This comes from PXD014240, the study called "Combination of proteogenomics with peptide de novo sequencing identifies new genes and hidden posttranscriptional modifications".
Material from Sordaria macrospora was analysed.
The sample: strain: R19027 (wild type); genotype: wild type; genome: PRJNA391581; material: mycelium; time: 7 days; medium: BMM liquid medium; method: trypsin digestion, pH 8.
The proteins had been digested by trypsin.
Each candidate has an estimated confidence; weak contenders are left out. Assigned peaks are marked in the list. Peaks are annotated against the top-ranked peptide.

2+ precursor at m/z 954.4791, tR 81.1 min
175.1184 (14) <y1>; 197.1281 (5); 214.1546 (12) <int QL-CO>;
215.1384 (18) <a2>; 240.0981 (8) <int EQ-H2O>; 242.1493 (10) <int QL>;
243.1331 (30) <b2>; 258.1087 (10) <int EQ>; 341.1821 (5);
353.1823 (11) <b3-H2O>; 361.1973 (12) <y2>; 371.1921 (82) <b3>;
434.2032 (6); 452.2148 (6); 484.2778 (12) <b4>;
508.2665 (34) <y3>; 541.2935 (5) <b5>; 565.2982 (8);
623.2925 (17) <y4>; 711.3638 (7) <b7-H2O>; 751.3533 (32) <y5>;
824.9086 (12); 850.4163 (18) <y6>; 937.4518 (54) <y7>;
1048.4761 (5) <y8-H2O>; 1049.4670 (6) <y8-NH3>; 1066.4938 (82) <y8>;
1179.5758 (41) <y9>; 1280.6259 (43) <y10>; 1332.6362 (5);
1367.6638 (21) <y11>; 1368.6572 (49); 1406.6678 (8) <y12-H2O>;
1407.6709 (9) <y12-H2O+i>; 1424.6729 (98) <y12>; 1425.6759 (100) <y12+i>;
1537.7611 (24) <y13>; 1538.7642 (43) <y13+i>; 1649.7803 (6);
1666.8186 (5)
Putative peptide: LEQLGSTIESVQDFWR (confidence 99%)
Mods: none; Formula: C85H130N22O28; Mass error: +0.6 ppm; Cleavages seen: 14 of 15; Order not fixed by the main ion series: L1-E2